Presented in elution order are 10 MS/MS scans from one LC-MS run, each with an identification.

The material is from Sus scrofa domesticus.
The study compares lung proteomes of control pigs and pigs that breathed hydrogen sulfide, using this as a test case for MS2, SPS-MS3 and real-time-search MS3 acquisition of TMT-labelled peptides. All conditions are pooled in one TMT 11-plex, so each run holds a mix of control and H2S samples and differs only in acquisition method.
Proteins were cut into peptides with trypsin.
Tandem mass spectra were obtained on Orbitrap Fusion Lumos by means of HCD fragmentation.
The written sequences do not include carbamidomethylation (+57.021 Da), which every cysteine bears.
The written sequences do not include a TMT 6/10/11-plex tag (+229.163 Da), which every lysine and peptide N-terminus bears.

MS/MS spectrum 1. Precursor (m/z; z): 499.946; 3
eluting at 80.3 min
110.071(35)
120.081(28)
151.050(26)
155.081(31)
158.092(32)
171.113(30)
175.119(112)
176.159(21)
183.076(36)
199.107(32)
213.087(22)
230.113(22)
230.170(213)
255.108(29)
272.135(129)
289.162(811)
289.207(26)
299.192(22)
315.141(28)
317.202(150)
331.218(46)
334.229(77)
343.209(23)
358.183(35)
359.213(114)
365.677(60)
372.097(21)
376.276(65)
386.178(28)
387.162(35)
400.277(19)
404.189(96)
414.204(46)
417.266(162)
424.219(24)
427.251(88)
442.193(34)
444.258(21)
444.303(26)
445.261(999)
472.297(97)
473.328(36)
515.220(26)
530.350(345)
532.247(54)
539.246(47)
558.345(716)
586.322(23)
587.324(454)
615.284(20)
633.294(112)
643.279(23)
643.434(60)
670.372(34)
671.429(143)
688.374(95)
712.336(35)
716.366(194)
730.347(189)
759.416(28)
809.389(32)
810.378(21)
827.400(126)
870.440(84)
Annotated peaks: {"y1-NH3": 158.092, "PT-CO internal": 171.113, "y1": 175.119, "PT internal": 199.107, "TQ internal": 230.113, "whole tag": 230.170, "y2-NH3": 272.135, "y2": 289.162, "a1": 289.207, "b1": 317.202, "y6²⁺": 365.677, "y3-H2O": 386.178, "y3-NH3": 387.162, "y3": 404.189, "y7²⁺": 414.204, "a2": 417.266, "PPTQ internal": 424.219, "b2-H2O": 427.251, "PTQN[Deamidated] internal": 442.193, "b2": 445.261, "y4-NH3": 515.220, "a3": 530.350, "y4": 532.247, "PPTQN[Deamidated] internal": 539.246, "b3": 558.345, "y5-H2O": 615.284, "y5": 633.294, "a4": 643.434, "b4": 671.429, "y6-H2O": 712.336, "y6": 730.347, "y7-H2O": 809.389, "y7-NH3": 810.378, "y7": 827.400}
ID: SQLLPPTQN[Deamidated]NR
Reliability: very high, 99%
Next best: nothing close
Residues whose order the peaks leave open: none

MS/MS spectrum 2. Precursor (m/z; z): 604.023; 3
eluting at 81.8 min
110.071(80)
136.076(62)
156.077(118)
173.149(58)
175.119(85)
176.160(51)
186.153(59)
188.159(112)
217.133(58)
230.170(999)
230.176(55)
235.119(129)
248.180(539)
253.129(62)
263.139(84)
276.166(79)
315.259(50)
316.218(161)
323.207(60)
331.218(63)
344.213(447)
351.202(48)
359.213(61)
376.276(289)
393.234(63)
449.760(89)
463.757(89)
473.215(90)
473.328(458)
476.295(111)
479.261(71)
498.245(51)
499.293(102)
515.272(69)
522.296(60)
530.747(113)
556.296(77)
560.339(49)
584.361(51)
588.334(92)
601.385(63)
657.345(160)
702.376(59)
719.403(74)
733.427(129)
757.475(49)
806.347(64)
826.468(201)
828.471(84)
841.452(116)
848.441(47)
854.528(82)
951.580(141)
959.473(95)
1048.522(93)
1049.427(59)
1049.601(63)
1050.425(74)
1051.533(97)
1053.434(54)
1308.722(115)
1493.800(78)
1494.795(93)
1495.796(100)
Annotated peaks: {"whole tag": 230.170, "a1": 316.218, "b1": 344.213, "PPGV internal": 351.202, "y1": 376.276, "y2": 473.328, "y7²⁺": 476.295, "PPGVQ internal": 479.261, "PFNR internal": 515.272, "a3": 560.339, "y3-NH3": 584.361, "b3": 588.334, "y3": 601.385, "b4": 702.376, "y11²⁺": 733.427, "y5": 757.475, "b5-NH3": 841.452, "y6": 854.528, "y7": 951.580}
ID: NPFNRPPGVQPK at M+1
Reliability: very high, 99%
Next best: nothing close
Residues whose order the peaks leave open: P2-F3, G8-V9

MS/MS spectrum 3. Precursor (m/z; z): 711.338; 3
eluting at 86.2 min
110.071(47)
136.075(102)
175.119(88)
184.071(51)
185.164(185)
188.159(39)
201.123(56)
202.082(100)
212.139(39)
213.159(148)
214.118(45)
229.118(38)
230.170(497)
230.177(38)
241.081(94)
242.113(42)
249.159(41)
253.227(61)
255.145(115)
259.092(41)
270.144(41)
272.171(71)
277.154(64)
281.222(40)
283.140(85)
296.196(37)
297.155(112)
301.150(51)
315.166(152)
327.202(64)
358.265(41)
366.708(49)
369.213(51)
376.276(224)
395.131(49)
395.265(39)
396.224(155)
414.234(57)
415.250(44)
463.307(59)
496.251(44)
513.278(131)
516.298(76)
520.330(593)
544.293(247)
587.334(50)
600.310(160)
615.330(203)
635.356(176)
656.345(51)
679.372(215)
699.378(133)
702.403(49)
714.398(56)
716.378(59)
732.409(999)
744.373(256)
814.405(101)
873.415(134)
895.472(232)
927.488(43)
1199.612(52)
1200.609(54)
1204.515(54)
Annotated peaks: {"y1": 175.119, "whole tag": 230.170, "SPG internal": 242.113, "y2-NH3": 255.145, "y2": 272.171, "b3": 415.250, "y5-NH3": 496.251, "y5": 513.278, "a4": 516.298, "b4": 544.293, "a5": 587.334, "y6": 600.310, "b5": 615.330, "y7": 699.378, "a6": 716.378, "b6": 744.373, "y8": 814.405, "b7": 873.415, "y9": 927.488, "b10": 1204.515}
ID: AGGEAEEESDLDVSPGSPR at M+1
Reliability: very high, 99%
Next best: nothing close
Protein match: Hsp90 co-chaperone Cdc37-like 1 (CDC37L1, A0A8D1W4L0); Residues whose order the peaks leave open: A1-G3, E8-D10, P15-S17

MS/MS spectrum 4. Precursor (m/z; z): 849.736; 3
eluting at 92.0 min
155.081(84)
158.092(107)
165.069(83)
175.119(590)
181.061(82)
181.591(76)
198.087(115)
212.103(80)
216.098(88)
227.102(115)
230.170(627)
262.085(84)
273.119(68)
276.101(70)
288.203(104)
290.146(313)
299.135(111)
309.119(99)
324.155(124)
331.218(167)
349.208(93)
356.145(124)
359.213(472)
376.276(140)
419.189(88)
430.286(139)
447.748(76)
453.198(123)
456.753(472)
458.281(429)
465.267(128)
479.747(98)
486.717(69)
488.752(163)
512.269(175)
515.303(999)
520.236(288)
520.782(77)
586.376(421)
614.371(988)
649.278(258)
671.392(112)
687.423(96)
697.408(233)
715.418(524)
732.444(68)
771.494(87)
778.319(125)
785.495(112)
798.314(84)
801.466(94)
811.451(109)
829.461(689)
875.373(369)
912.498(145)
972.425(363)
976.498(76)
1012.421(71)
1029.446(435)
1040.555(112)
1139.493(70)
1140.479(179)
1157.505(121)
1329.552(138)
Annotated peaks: {"GP internal": 155.081, "y1-NH3": 158.092, "y1": 175.119, "TN-H2O internal": 198.087, "TN internal": 216.098, "PE internal": 227.102, "whole tag": 230.170, "NM[Oxidation] internal": 262.085, "y2-NH3": 273.119, "M[Oxidation]Q internal": 276.101, "y2": 290.146, "PPE internal": 324.155, "a1": 331.218, "PEE internal": 356.145, "b1": 359.213, "y3": 419.189, "a2": 430.286, "PPEE internal": 453.198, "b2": 458.281, "y8²⁺": 486.717, "b3": 515.303, "y4": 520.236, "a4": 586.376, "b4": 614.371, "y5": 649.278, "a5": 687.423, "b5-H2O": 697.408, "b5": 715.418, "y6": 778.319, "a6": 801.466, "b6-H2O": 811.451, "b6": 829.461, "y7": 875.373, "b7-CH4SO": 912.498, "y8": 972.425, "b7": 976.498, "y9-NH3": 1012.421, "y9": 1029.446, "b8-CH4SO": 1040.555, "y10-H2O": 1139.493, "y10-NH3": 1140.479, "y10": 1157.505, "y12": 1329.552}
ID: EVGVTNM[Oxidation]QLGDQGPPEETEDR at M+1
Reliability: very high, 99%
Next best: nothing close
Protein match: Podocalyxin (PODXL, A0A8D0XBD5); Residues whose order the peaks leave open: Q8-L9, G10-D11

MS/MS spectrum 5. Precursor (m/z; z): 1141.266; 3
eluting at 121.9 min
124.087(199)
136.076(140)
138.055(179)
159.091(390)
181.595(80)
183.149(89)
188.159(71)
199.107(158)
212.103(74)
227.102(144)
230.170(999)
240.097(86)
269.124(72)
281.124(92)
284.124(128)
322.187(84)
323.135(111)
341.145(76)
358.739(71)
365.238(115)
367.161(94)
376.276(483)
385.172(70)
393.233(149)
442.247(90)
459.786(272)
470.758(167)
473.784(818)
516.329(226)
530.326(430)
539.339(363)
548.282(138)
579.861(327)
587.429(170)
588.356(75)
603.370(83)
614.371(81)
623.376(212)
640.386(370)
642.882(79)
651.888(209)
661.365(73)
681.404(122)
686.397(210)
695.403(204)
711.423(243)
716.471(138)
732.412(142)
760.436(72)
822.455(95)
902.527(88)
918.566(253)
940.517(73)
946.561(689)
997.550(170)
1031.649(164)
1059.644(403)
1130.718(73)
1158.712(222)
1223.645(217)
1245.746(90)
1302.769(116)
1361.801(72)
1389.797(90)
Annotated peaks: {"Y immonium": 136.076, "W immonium": 159.091, "PE-CO internal": 199.107, "PE internal": 227.102, "whole tag": 230.170, "PEG internal": 284.124, "b2²⁺": 358.739, "y1": 376.276, "PEGT internal": 385.172, "b4²⁺": 473.784, "b5²⁺": 530.326, "y2": 539.339, "b6²⁺": 579.861, "b1": 587.429, "b7-H2O²⁺": 614.371, "b7²⁺": 623.376, "y3": 640.386, "b8-H2O²⁺": 642.882, "b8²⁺": 651.888, "b9-H2O²⁺": 686.397, "b9²⁺": 695.403, "y4": 711.423, "b2": 716.471, "y5-NH3": 822.455, "a4": 918.566, "b4": 946.561, "y7": 997.550, "a5": 1031.649, "b5": 1059.644, "a6": 1130.718, "b6": 1158.712, "y9": 1223.645, "b7": 1245.746, "b8": 1302.769, "a9": 1361.801, "b9": 1389.797}
ID: KETEIVSGSWTEQTYPEGTQATYK at M+1
Reliability: very high, 99%
Next best: nothing close
Residues whose order the peaks leave open: T3-E4, W10-Y15, P16-E17, G18-Q20

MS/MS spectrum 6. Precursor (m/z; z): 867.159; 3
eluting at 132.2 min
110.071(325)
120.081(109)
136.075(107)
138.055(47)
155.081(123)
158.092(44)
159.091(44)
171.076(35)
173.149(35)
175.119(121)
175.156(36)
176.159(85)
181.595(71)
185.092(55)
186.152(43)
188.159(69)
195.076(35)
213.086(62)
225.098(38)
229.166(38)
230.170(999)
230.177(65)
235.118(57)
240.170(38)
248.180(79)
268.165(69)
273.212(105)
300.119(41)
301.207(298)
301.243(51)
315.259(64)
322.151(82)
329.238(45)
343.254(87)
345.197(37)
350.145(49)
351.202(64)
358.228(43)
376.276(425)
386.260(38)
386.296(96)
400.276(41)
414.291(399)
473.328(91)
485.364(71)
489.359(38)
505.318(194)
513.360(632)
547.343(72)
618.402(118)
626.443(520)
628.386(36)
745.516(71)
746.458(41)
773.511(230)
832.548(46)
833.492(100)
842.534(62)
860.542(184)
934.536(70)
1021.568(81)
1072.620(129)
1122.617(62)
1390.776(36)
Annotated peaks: {"H immonium": 110.071, "F immonium": 120.081, "PG internal": 155.081, "SP internal": 185.092, "PD internal": 213.086, "whole tag": 230.170, "HP internal": 235.118, "PGL internal": 268.165, "a1": 273.212, "SPD internal": 300.119, "b1": 301.207, "PDH internal": 350.145, "y1": 376.276, "a2": 386.296, "b2": 414.291, "a3": 485.364, "y2": 505.318, "b3": 513.360, "y3": 618.402, "b4": 626.443, "a5": 745.516, "y4": 746.458, "b5": 773.511, "a6": 832.548, "y5": 833.492, "b6-H2O": 842.534, "b6": 860.542, "y6": 934.536, "y7": 1021.568, "b8": 1072.620, "y8": 1122.617}
ID: AIVLFSPDHPGLTSTSQIEK at M+1
Reliability: very high, 99%
Next best: nothing close
Residues whose order the peaks leave open: P7-D8, H9-L12

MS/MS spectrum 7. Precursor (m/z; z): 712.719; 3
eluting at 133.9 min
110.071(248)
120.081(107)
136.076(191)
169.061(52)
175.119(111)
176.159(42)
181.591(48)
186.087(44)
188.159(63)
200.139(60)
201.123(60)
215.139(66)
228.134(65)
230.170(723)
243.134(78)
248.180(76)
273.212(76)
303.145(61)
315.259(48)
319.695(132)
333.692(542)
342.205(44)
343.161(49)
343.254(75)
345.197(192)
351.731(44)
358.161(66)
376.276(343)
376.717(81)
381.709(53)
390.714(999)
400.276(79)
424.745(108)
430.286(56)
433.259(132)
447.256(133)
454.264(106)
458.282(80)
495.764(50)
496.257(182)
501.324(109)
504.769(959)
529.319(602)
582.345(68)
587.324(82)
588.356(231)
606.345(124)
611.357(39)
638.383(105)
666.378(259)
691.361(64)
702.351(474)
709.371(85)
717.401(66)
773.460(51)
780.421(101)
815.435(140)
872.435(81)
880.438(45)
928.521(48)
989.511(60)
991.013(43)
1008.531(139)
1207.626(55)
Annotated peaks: {"Y immonium": 136.076, "LGG internal": 228.134, "whole tag": 230.170, "DIL internal": 342.205, "b1": 345.197, "LED internal": 358.161, "y1": 376.276, "a2": 430.286, "y5²⁺": 454.264, "b2": 458.282, "b3": 587.324, "y3": 588.356, "b4": 702.351, "y11²⁺": 717.401, "b5": 815.435, "b14²⁺": 880.438, "b6": 928.521, "y9": 1207.626}
ID: DLEDILGGGEYRPDK at M+1
Reliability: very high, 99%
Next best: nothing close
Residues whose order the peaks leave open: G7-E10, Y11-R12, P13-D14

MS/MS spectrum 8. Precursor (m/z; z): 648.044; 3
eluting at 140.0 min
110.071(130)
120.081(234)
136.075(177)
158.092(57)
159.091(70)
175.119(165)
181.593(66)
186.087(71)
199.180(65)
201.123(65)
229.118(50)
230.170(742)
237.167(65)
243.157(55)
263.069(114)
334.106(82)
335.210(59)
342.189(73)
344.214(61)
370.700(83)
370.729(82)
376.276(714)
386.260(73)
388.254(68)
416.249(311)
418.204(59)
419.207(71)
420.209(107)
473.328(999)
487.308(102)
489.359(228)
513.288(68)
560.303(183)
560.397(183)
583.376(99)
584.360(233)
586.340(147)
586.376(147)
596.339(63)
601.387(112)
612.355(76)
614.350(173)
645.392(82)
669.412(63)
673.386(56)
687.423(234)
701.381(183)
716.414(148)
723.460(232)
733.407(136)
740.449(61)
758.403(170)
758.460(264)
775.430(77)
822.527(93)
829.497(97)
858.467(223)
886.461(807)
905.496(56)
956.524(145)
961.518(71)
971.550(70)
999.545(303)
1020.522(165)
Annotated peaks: {"GQ-CO internal": 158.092, "W immonium": 159.091, "GQ internal": 186.087, "LD-CO internal": 201.123, "LD internal": 229.118, "whole tag": 230.170, "y2²⁺": 237.167, "y1": 376.276, "a1": 388.254, "b1": 416.249, "y2": 473.328, "y3-H2O": 583.376, "y3-NH3": 584.360, "b3-H2O": 596.339, "y3": 601.387, "b3": 614.350, "a4": 673.386, "b4": 701.381, "y4": 716.414, "b5": 758.403, "y5": 829.497, "a6": 858.467, "b6": 886.461, "a7": 971.550, "b7": 999.545}
ID: WPTSGQLLLDQPK at M+1
Reliability: very high, 99%
Next best: nothing close
Residues whose order the peaks leave open: P2-T3

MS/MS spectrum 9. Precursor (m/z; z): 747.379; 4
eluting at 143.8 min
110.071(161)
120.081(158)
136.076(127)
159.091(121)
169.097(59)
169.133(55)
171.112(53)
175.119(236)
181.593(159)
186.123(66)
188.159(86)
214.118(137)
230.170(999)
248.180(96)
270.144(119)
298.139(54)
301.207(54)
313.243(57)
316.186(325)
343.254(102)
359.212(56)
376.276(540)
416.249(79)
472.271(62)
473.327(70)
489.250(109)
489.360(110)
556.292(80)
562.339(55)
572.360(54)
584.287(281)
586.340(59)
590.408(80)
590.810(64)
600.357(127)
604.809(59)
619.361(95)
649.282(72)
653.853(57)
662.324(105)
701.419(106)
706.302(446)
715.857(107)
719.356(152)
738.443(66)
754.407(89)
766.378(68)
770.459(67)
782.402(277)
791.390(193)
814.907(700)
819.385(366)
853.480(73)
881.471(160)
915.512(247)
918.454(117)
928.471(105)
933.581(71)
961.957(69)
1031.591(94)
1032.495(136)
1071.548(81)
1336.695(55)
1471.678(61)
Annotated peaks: {"F immonium": 120.081, "whole tag": 230.170, "y1": 376.276, "b3": 489.250, "y3": 562.339, "y4": 619.361, "b4": 649.282, "b5": 706.302, "y13²⁺": 715.857, "y14²⁺": 766.378, "a6": 791.390, "y15²⁺": 814.907, "b6": 819.385, "b7": 918.454, "y17²⁺": 928.471, "b8": 1032.495}
ID: GSDCGIVNVNIPTSGAEIGGAFGGEK + a sodium ion in place of a proton (+21.982 Da) (site open)
Reliability: high, 90%
Next best: nothing close

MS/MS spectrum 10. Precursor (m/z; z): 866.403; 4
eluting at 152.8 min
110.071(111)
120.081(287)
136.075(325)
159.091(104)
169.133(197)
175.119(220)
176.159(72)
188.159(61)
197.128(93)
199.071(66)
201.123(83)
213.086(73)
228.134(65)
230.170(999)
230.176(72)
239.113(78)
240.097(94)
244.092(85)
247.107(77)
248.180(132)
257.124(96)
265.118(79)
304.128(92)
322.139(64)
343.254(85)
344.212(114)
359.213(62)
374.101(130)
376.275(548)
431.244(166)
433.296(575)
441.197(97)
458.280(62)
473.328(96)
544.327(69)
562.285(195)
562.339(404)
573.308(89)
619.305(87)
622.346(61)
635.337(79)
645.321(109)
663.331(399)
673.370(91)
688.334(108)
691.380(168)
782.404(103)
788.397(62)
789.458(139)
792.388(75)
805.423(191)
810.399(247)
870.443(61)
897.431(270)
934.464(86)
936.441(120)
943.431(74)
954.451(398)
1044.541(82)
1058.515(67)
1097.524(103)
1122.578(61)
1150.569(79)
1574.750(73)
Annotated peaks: {"F immonium": 120.081, "Y immonium": 136.075, "PV-CO internal": 169.133, "PV internal": 197.128, "TV internal": 201.123, "VQ internal": 228.134, "whole tag": 230.170, "EN internal": 244.092, "YT-H2O internal": 247.107, "QQ internal": 257.124, "YT internal": 265.118, "GYT-H2O internal": 304.128, "GYT internal": 322.139, "b1": 344.212, "y1": 376.275, "b2": 431.244, "y2": 433.296, "PVED internal": 441.197, "y3-H2O": 544.327, "b3": 562.285, "y3": 562.339, "a4": 635.337, "b4-H2O": 645.321, "b4": 663.331, "y4-H2O": 673.370, "y4": 691.380, "a5": 782.404, "y5-NH3": 788.397, "b5-H2O": 792.388, "y5": 805.423, "b5": 810.399, "b6": 897.431, "y6": 934.464, "b7-H2O": 936.441, "b7": 954.451, "y7": 1097.524, "a9": 1122.578, "b9": 1150.569}
ID: NSMTFSGPVEDM[Oxidation]FGYTVQQYENEEGK at M+1
Reliability: high, 90%
Next best: nothing close
Residues whose order the peaks leave open: P8-V9, E10-Q19